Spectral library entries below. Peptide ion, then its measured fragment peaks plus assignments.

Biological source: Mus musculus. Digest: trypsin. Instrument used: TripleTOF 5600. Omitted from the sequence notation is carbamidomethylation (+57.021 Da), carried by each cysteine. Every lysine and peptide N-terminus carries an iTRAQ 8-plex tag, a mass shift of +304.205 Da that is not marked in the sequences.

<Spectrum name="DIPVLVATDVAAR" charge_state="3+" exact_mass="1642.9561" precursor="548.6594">
<mz_array>126.036 136.077 141.102 143.105 145.103 147.109 153.109 158.093 159.091 160.089 171.058 171.076 174.023 175.119 199.184 201.124 201.185 203.184 213.162 217.064 219.196 243.138 271.178 288.204 330.151 358.152 416.268 420.240 433.215 434.257 436.253 440.284 451.319 468.277 491.294 505.296 513.316 514.376 515.326 532.320 533.325 546.291 555.315 583.297 583.314 596.326 596.350 604.360 618.313 619.334 632.341 643.403 643.434 644.370 668.398 696.391 744.456 761.390 795.477 799.470 802.442 831.487 831.525 846.443</mz_array>
<intensity_array>17.1 49.2 15.1 20.7 16.3 13.9 22.6 28.0 32.9 39.7 91.7 13.0 17.8 56.8 12.2 14.3 32.1 19.3 12.2 60.3 17.8 11.5 15.0 20.6 31.0 11.7 12.9 100.0 15.0 24.7 22.5 14.3 20.0 42.5 13.1 18.5 26.0 25.2 13.6 14.2 28.1 12.9 13.0 28.4 18.1 11.5 13.6 14.2 12.2 14.4 11.6 12.3 11.5 11.5 18.5 12.9 12.3 22.5 14.9 16.3 12.2 13.0 13.6 11.5</intensity_array>
<label>"" "" "" "" "" "" "" "y1-NH3" "" "" "" "" "" "y1" "" "" "" "" "" "" "" "" "" "" "" "" "" "b1" "" "" "" "" "" "" "" "" "" "" "" "" "b2" "" "" "" "" "" "" "y12-NH3^2" "" "" "y6" "" "" "" "" "" "" "" "" "" "y8" "" "" ""</label>
</Spectrum>
Certainty: almost certain

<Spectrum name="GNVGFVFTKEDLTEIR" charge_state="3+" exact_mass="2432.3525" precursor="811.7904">
<mz_array>141.090 143.098 145.096 145.106 147.107 158.091 161.107 175.117 201.181 203.183 205.192 215.136 219.192 221.191 271.177 288.202 305.207 362.233 414.180 441.192 448.282 476.270 518.288 518.305 547.350 561.247 575.328 575.345 631.376 632.363 746.408 751.431 751.459 778.433 779.424 779.463 850.508 857.441 875.449 875.475 878.500 901.999 930.020 1025.560 1056.070 1065.086 1065.609 1103.621 1108.106 1108.600 1126.602 1143.629 1190.626 1234.640 1251.663 1336.689 1408.766 1408.817 1498.802 2211.201 2267.249 2271.270 2289.288 2415.334</mz_array>
<intensity_array>12.4 21.2 9.1 13.2 12.4 14.7 13.7 34.2 72.0 23.8 10.4 7.0 30.5 13.8 16.1 63.7 12.7 34.3 8.3 8.0 16.1 84.3 11.4 8.7 28.5 7.1 12.5 19.9 100.0 86.3 25.8 24.5 11.7 17.1 73.5 11.7 9.9 10.7 29.4 9.7 43.8 13.2 7.0 18.0 7.0 31.9 10.1 8.0 7.2 15.8 8.8 9.9 7.0 7.4 10.7 8.3 10.0 7.3 8.0 7.4 10.3 19.9 24.0 10.4</intensity_array>
<label>"" "" "" "" "" "y1-NH3" "" "y1" "" "" "" "internal LT" "" "" "y2-NH3" "y2" "" "b1" "" "" "a2" "b2" "y4" "" "a3" "" "" "b3" "y5" "b4" "y6" "" "" "y10^2" "b5" "" "a6" "y7-H2O" "y7" "" "b6" "b11^2" "y13^2" "b7" "" "b14-NH3^2" "" "" "" "b8-H2O" "b8" "" "" "" "" "" "" "y9" "" "" "" "" "" ""</label>
</Spectrum>
Certainty: almost certain

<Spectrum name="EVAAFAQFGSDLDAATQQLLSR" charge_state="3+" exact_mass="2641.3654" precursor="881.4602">
<mz_array>141.095 147.106 160.084 175.118 191.116 200.100 201.122 201.182 205.096 219.112 219.192 229.117 230.112 242.075 245.123 256.264 259.108 262.149 338.200 347.170 358.175 375.233 389.143 407.153 411.734 418.293 434.250 488.321 505.328 533.319 604.355 605.362 616.374 647.396 674.390 675.393 716.434 744.437 794.464 822.459 845.453 845.484 893.498 910.523 916.518 969.531 987.554 987.583 1021.517 1021.557 1021.604 1084.577 1102.564 1102.594 1168.629 1215.668 1312.692 1330.688 1330.726 1417.739 1427.694 1457.833 1474.707 1474.749</mz_array>
<intensity_array>5.3 4.5 4.5 17.4 4.6 7.4 8.0 5.6 4.6 7.4 5.2 6.0 5.5 5.5 6.2 6.1 5.0 13.5 5.0 4.5 5.1 14.5 5.0 8.6 5.0 7.5 43.9 13.0 6.5 35.6 56.2 5.8 13.4 6.7 6.1 100.0 5.1 14.1 14.1 70.4 6.7 31.4 40.0 5.8 36.7 6.7 41.8 13.0 7.3 39.8 6.1 5.3 20.8 36.1 6.4 11.1 4.6 6.4 6.0 7.1 6.5 7.3 7.0 19.7</intensity_array>
<label>"" "" "" "y1" "internal AF-CO" "" "internal LS" "" "internal FG" "internal AF" "" "internal DL" "internal TQ" "" "y2-NH3" "" "" "y2" "" "internal FAQ" "" "y3" "" "internal FGSD" "" "" "b1" "y4" "a2" "b2" "b3" "b3 M+1" "y5" "a4" "" "b4" "" "y6" "a5" "b5" "" "y7" "b6" "" "y8" "y9-H2O" "y9" "" "" "b7" "" "y10-H2O" "" "y10" "b8" "y11" "b10" "y12" "" "y13" "b11" "" "" "y14"</label>
</Spectrum>
Certainty: almost certain